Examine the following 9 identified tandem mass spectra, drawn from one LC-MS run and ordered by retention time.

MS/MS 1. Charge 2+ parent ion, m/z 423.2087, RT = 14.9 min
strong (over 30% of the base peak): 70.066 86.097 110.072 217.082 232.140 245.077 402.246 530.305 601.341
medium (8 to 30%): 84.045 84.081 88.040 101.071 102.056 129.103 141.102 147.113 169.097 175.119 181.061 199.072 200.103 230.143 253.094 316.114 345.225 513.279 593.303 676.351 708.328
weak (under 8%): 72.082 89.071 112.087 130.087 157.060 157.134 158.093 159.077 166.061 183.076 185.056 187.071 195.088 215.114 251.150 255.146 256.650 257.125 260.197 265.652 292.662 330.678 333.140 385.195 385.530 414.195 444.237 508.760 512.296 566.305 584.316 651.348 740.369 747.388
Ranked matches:
* DEAQGIGR (confidence 0.99)
Chemical formula: C33H56N12O14
Calculated monoisotopic mass: 844.4039 Da
Error: -1.2 ppm
Observed mass: 844.403 Da
Interpreted peaks: 84.045 = imm(E-H2O), 86.097 = imm(L/I), 88.040 = a_1, 101.071 = imm(Q), 102.056 = imm(E), 112.087 = imm(R-NH3), 158.093 = y_1-NH3, 175.119 = y_1, 200.103 = internal AQ, 215.114 = y_2-NH3, 217.082 = a_2, 232.140 = y_2, 245.077 = b_2, 257.125 = internal AQG, 292.662 = y_6-NH3++, 316.114 = b_3, 345.225 = y_3, 402.246 = y_4, 513.279 = y_5-NH3, 530.305 = y_5, 584.316 = y_6-NH3, 601.341 = y_6

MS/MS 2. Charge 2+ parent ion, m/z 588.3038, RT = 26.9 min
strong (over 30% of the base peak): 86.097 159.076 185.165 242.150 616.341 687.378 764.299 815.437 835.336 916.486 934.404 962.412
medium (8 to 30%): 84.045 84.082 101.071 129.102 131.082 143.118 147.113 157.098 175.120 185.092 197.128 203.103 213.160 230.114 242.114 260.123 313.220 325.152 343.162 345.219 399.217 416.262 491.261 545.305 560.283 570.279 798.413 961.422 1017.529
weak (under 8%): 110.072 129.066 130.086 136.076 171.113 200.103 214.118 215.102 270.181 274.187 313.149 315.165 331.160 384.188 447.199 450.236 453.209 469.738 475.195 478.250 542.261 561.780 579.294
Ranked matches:
* SATTQAAEAAVR (confidence 0.99)
Chemical formula: C47H82N16O19
Calculated monoisotopic mass: 1174.5942 Da
Error: -1.0 ppm
Observed mass: 1174.593 Da
Interpreted peaks: 84.045 = imm(E-H2O), 101.071 = imm(Q), 131.082 = a_2, 143.118 = internal AV-CO, 159.076 = b_2, 171.113 = internal AV, 175.120 = y_1, 185.092 = internal TT-H2O, 200.103 = internal QA, 203.103 = internal TT, 230.114 = internal TQ, 242.114 = b_3-H2O, 242.150 = internal AAV, 260.123 = b_3, 274.187 = y_2, 313.149 = internal TTQ-H2O, 331.160 = internal TTQ, 343.162 = b_4-H2O, 399.217 = y_8-H2O++, 416.262 = y_4, 450.236 = y_9-NH3++, 542.261 = b_6-H2O, 545.305 = y_5, 579.294 = p-H2O++, 616.341 = y_6, 687.378 = y_7, 798.413 = y_8-NH3, 815.437 = y_8, 916.486 = y_9, 1017.529 = y_10

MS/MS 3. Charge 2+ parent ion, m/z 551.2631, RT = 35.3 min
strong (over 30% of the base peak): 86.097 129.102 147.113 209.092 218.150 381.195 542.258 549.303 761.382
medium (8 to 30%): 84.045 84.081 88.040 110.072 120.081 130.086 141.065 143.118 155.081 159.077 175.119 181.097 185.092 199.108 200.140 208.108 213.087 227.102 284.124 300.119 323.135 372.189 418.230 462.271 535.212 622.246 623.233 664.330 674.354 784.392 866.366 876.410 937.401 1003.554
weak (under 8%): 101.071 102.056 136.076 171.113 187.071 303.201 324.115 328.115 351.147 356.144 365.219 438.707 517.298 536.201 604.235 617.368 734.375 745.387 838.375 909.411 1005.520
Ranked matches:
* QPDPDSPFAK (confidence 0.99)
Chemical formula: C49H72N12O17
Calculated monoisotopic mass: 1100.5138 Da
Error: -2.0 ppm
Observed mass: 1100.512 Da
Interpreted peaks: 84.045 = imm(Q-NH3), 84.081 = imm(K-NH3), 88.040 = imm(D), 101.071 = a_1, 120.081 = imm(F), 129.102 = y_1-H2O, 130.086 = y_1-NH3, 147.113 = y_1, 185.092 = internal SP, 200.140 = y_2-H2O, 208.108 = b_2-H2O, 209.092 = b_2-NH3, 213.087 = internal PD, 218.150 = y_2, 300.119 = internal PDS, 323.135 = b_3-H2O, 324.115 = b_3-NH3, 328.115 = internal DPD, 365.219 = y_3, 372.189 = y_7-H2O++, 381.195 = y_7++, 438.707 = y_8++, 462.271 = y_4, 535.212 = b_5-H2O, 536.201 = b_5-NH3, 542.258 = p-H2O++, 549.303 = y_5, 622.246 = b_6-H2O, 623.233 = b_6-NH3, 664.330 = y_6, 761.382 = y_7, 866.366 = b_8-H2O, 876.410 = y_8, 937.401 = b_9-H2O

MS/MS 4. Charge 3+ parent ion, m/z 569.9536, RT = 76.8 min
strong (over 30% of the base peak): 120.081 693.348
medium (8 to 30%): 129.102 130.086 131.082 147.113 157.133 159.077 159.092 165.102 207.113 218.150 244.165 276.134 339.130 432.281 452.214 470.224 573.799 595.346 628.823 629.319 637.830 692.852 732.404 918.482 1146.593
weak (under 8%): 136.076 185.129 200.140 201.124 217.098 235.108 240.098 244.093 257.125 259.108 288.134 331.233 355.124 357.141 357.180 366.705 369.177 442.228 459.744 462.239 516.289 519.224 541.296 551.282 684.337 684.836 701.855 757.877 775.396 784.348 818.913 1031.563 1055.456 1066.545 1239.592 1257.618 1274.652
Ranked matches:
* ASFQQDLWHYTIAK (confidence 0.99)
Chemical formula: C80H114N20O22
Calculated monoisotopic mass: 1706.8417 Da
Error: -1.6 ppm
Observed mass: 1706.839 Da
Interpreted peaks: 120.081 = imm(F), 129.102 = y_1-H2O, 130.086 = y_1-NH3, 131.082 = a_2, 136.076 = imm(Y), 147.113 = y_1, 157.133 = internal IA-CO, 159.077 = b_2, 159.092 = imm(W), 185.129 = internal IA, 200.140 = y_2-H2O, 201.124 = y_2-NH3, 207.113 = internal SF-CO, 217.098 = internal SF-H2O, 218.150 = y_2, 235.108 = internal SF, 244.093 = internal QD, 257.125 = internal QQ, 276.134 = internal FQ, 288.134 = b_3-H2O, 331.233 = y_3, 357.180 = internal QDL, 366.705 = y_6++, 432.281 = y_4, 459.744 = y_7++, 516.289 = y_8++, 573.799 = y_9++, 595.346 = y_5, 628.823 = y_10-H2O++, 629.319 = y_10-NH3++, 637.830 = y_10++, 692.852 = y_11-H2O++, 693.348 = y_11-NH3++, 701.855 = y_11++, 732.404 = y_6, 775.396 = y_12++, 818.913 = y_13++, 918.482 = y_7, 1031.563 = y_8, 1146.593 = y_9, 1257.618 = y_10-NH3, 1274.652 = y_10

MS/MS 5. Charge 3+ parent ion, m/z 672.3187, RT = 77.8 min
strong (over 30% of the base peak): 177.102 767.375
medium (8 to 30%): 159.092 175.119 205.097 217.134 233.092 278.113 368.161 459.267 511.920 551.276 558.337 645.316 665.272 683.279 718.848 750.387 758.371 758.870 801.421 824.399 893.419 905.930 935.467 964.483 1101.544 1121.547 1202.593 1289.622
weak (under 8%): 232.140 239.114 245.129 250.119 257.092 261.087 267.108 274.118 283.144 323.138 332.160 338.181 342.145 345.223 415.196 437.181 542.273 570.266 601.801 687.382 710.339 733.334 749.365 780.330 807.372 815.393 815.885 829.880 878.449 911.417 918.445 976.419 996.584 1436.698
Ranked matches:
* GFYNPFSTHYNEVNLGR (confidence 0.99)
Chemical formula: C92H127N25O27
Calculated monoisotopic mass: 2013.9333 Da
Error: +0.5 ppm
Observed mass: 2013.934 Da
Interpreted peaks: 175.119 = y_1, 177.102 = a_2, 205.097 = b_2, 217.134 = internal PF-CO, 232.140 = y_2, 239.114 = internal TH, 245.129 = internal PF, 250.119 = internal YN-CO, 278.113 = internal YN, 332.160 = internal PFS, 345.223 = y_3, 368.161 = b_3, 459.267 = y_4, 542.273 = y_9-H2O++, 551.276 = y_9++, 558.337 = y_5, 570.266 = internal PFSTH, 601.801 = y_10++, 645.316 = y_11++, 687.382 = y_6, 710.339 = y_12-NH3++, 718.848 = y_12++, 733.334 = internal PFSTHY, 758.371 = y_13-H2O++, 758.870 = y_13-NH3++, 767.375 = y_13++, 801.421 = y_7, 815.393 = y_14-H2O++, 815.885 = y_14-NH3++, 824.399 = y_14++, 905.930 = y_15++, 964.483 = y_8, 1101.544 = y_9, 1202.593 = y_10, 1289.622 = y_11, 1436.698 = y_12
Probably mixed in: EHGMLDPLWGQGNQIYR, 3+, precursor 671.99. Ions: 267.108 = b_2, 338.181 = y_2, 683.279 = b_6, 750.387 = y_6, 780.330 = b_7, 878.449 = y_7, 893.419 = b_8, 935.467 = y_8, 1121.547 = y_9

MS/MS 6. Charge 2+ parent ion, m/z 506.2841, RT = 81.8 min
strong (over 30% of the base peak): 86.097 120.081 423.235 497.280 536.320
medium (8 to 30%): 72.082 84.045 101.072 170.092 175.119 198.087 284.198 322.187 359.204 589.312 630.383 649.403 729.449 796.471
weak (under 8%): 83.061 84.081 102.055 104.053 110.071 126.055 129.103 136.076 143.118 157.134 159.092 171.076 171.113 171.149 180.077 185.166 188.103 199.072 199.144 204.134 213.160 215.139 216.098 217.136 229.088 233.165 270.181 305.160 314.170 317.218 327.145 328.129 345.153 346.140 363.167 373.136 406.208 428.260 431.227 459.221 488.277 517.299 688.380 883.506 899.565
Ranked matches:
* QSFLLTFR (confidence 0.99)
Chemical formula: C48H74N12O12
Calculated monoisotopic mass: 1010.5549 Da
Error: -1.3 ppm
Observed mass: 1010.554 Da
Interpreted peaks: 84.045 = imm(Q-NH3), 86.097 = imm(L/I), 101.072 = a_1, 120.081 = imm(F), 175.119 = y_1, 188.103 = a_2, 198.087 = b_2-H2O, 199.072 = b_2-NH3, 215.139 = internal LT, 216.098 = b_2, 305.160 = y_2-NH3, 322.187 = y_2, 345.153 = b_3-H2O, 346.140 = b_3-NH3, 363.167 = b_3, 406.208 = y_3-NH3, 423.235 = y_3, 459.221 = b_4-NH3, 497.280 = p-H2O++, 536.320 = y_4, 649.403 = y_5, 796.471 = y_6, 883.506 = y_7
Probably mixed in: LGLVLAEIGK, 2+, precursor 506.82. Ions: 171.113 = b_2, 204.134 = y_2, 284.198 = b_3, 317.218 = y_3, 517.299 = y_5, 630.383 = y_6, 729.449 = y_7

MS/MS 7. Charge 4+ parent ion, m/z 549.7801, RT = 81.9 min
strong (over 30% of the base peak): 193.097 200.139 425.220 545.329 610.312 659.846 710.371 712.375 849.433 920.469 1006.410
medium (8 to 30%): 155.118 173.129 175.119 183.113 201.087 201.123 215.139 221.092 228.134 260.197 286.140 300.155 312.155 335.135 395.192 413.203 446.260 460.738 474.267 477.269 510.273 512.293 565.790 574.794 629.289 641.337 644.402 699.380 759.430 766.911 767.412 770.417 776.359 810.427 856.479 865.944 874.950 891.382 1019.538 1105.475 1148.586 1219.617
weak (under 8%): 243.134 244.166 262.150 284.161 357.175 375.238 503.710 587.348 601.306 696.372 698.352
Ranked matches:
* GYNIESLTVAEVAHAEHLSR (confidence 0.99)
Chemical formula: C95H150N28O32
Calculated monoisotopic mass: 2195.0971 Da
Error: -2.6 ppm
Observed mass: 2195.091 Da
Interpreted peaks: 173.129 = internal SL-CO, 175.119 = y_1, 183.113 = internal SL-H2O, 193.097 = a_2, 200.139 = internal NI-CO, 201.087 = internal AE, 201.123 = internal SL, 215.139 = internal LT, 221.092 = b_2, 228.134 = internal NI, 243.134 = internal IE, 262.150 = y_2, 300.155 = internal VAE, 335.135 = b_3, 357.175 = internal NIE, 375.238 = y_3, 425.220 = y_7++, 460.738 = y_8++, 510.273 = y_9++, 512.293 = y_4, 565.790 = y_10-H2O++, 574.794 = y_10++, 601.306 = y_11-H2O++, 610.312 = y_11++, 641.337 = y_5, 659.846 = y_12++, 710.371 = y_13++, 712.375 = y_6, 766.911 = y_14++, 810.427 = y_15++, 849.433 = y_7, 865.944 = y_16-H2O++, 874.950 = y_16++, 920.469 = y_8, 1019.538 = y_9, 1148.586 = y_10, 1219.617 = y_11

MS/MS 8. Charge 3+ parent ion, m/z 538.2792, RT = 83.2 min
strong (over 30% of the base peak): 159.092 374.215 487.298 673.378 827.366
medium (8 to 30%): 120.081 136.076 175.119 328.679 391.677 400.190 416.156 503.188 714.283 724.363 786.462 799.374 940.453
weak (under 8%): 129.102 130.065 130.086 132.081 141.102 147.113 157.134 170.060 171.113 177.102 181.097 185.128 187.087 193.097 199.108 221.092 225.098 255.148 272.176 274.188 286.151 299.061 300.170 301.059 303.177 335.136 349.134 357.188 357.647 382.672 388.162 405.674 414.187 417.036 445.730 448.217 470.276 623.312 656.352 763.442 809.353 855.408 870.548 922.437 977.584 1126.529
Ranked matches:
* DYHSPNLLWLAQR (confidence 0.99)
Chemical formula: C74H109N21O20
Calculated monoisotopic mass: 1611.8158 Da
Error: -0.0 ppm
Observed mass: 1611.816 Da
Interpreted peaks: 136.076 = imm(Y), 157.134 = internal LA-CO, 159.092 = imm(W), 175.119 = y_1, 185.128 = internal LA, 225.098 = internal HS, 272.176 = internal LW-CO, 286.151 = y_2-NH3, 300.170 = internal LW, 303.177 = y_2, 328.679 = y_5-NH3++, 349.134 = b_6-NH3++, 357.188 = y_3-NH3, 357.647 = b_6++, 374.215 = y_3, 388.162 = a_3, 405.674 = b_7-NH3++, 414.187 = b_7++, 416.156 = b_3, 470.276 = y_4-NH3, 487.298 = y_4, 503.188 = b_4, 656.352 = y_5-NH3, 673.378 = y_5, 714.283 = b_6, 786.462 = y_6, 799.374 = a_7, 809.353 = b_7-H2O, 827.366 = b_7, 922.437 = b_8-H2O, 940.453 = b_8, 1126.529 = b_9

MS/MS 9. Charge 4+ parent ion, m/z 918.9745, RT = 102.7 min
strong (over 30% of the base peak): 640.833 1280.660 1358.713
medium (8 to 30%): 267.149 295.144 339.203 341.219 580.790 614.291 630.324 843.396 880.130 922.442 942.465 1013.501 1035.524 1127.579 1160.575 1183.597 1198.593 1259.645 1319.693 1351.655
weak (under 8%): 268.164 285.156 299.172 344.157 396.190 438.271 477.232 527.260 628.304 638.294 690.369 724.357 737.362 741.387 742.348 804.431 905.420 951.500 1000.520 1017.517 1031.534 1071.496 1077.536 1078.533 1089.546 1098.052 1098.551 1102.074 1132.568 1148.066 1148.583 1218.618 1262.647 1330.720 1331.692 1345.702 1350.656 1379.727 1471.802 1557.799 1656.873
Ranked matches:
* FFTGGQVNAIPFYRPGEALEVVPGLAVTQHSGEGK (confidence 0.99)
Chemical formula: C168H254N44O49
Calculated monoisotopic mass: 3671.8736 Da
Error: -1.3 ppm
Observed mass: 3671.869 Da
Interpreted peaks: 267.149 = a_2, 268.164 = internal PGL, 285.156 = internal GQV, 295.144 = b_2, 299.172 = internal NAI, 339.203 = internal PGLA, 341.219 = internal GLAV, 344.157 = internal TGGQ, 396.190 = b_3, 438.271 = internal PGLAV, 477.232 = y_5, 614.291 = y_6, 638.294 = b_6, 640.833 = y_13++, 690.369 = y_14++, 737.362 = b_7, 742.348 = y_7, 804.431 = y_16++, 843.396 = y_8, 880.130 = y_25+++, 905.420 = b_9-NH3, 922.442 = b_9, 942.465 = y_9, 1013.501 = y_10, 1017.517 = b_10-H2O, 1035.524 = b_10, 1089.546 = b_20-NH3++, 1098.052 = b_20++, 1098.551 = b_20++ isotope, 1132.568 = b_11, 1183.597 = y_12, 1262.647 = y_13-H2O, 1280.660 = y_13, 1319.693 = y_25++, 1379.727 = y_14

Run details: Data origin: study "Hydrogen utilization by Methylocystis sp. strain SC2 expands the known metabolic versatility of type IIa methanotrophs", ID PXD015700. In terms of species, the sample is from Methylocystis hydrogenophila. Experimental condition: strain: SC2; material: cells. Proteolysis was carried out with trypsin. For these measurements the instrument was Q Exactive.